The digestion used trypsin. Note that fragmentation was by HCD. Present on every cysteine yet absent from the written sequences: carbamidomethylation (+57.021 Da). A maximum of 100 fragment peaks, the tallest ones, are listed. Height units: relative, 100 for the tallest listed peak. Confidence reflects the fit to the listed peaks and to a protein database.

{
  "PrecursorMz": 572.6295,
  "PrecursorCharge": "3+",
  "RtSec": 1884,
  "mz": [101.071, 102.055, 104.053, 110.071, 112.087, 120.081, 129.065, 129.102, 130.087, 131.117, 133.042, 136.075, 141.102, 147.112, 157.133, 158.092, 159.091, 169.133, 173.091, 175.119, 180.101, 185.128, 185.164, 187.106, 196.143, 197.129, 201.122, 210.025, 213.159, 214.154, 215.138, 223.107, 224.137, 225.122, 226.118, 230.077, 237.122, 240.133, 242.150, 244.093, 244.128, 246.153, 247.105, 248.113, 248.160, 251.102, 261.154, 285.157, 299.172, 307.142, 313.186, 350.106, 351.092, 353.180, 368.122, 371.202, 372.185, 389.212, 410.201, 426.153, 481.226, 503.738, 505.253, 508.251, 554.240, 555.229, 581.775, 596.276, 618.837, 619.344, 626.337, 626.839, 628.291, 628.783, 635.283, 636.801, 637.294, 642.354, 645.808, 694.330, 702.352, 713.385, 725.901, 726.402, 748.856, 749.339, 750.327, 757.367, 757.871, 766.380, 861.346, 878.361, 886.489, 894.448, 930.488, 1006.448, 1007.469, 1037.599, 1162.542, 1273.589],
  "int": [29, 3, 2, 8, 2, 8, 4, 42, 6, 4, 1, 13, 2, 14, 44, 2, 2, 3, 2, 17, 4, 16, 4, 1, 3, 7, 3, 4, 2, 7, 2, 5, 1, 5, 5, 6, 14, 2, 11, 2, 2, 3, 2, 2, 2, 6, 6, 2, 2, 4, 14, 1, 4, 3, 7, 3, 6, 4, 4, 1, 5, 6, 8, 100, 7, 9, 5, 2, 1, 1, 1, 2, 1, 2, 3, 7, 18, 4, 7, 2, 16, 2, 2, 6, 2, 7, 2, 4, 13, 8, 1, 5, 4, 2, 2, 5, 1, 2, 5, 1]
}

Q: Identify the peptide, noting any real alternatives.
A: {"ALQIQGVKENMDQNK": "secure, 99%"}

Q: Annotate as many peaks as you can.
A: 101.071 Imm-Q, 102.055 Imm-E, 104.053 Imm-M, 129.102 y1-H2O+, 130.087 y1-NH3+, 147.112 y1+, 157.133 a2+, 185.128 b2+, 244.128 y2-NH3+, 261.154 y2+, 285.157 internal QGV, 299.172 internal IQG, 313.186 b3+, 371.202 y3-H2O+, 372.185 y3-NH3+, 389.212 y3+, 503.738 y8++, 581.775 y10++, 635.283 y5+, 636.801 y11-H2O++, 637.294 y11-NH3++, 645.808 y11++, 702.352 y12++, 757.367 y13-H2O++, 757.871 y13-NH3++, 766.380 y13++, 861.346 y7-NH3+, 878.361 y7+, 1006.448 y8+, 1162.542 y10+, 1273.589 y11-NH3+

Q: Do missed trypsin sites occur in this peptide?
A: 1; cleavage was missed after K8.

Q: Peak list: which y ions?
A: y1, y2, y3, y5, y7, y8, y10, y11, y12 and y13.

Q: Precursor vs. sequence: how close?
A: The theoretical m/z is 572.6297, which gives an error of -0.3 ppm.